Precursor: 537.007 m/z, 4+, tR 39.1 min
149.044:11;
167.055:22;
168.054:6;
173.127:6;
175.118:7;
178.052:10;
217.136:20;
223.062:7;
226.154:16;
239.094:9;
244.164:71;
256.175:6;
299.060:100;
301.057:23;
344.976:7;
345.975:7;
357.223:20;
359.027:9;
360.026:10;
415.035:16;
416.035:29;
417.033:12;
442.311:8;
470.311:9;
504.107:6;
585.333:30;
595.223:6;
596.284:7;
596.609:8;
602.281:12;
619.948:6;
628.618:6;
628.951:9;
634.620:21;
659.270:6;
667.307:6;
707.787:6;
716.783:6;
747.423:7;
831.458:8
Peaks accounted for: 244.16 = y2 +PK, 256.18 = b2 +RV, 357.22 = b3 +T, 470.31 = b4 +I, 585.33 = b5 +D, 596.28 = b16(3+), 634.62 = b17(3+) +D, 226.15 = y2-18, 707.79 = y13-18(2+), 442.31 = a4
Rank 1: RVTIDKDNSTIVEGYGDPK with a calcium ion in place of two protons (+37.947 Da) (unlocalised) [40%]

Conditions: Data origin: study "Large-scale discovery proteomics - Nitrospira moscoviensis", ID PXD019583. Taxon: Nitrospira moscoviensis. The sample: run type: fraction series; strain: M-1; genome: NZ_CP011801.1; material: cells; medium: NOB mineral salts medium with nitrite; setting: membrane bioreactor, steady state; extract: soluble protein fraction, high pH reversed-phase fractionated; fraction: high pH fraction 3. Proteins were subjected to digestion with trypsin. Mass spectrometer used: Q Exactive.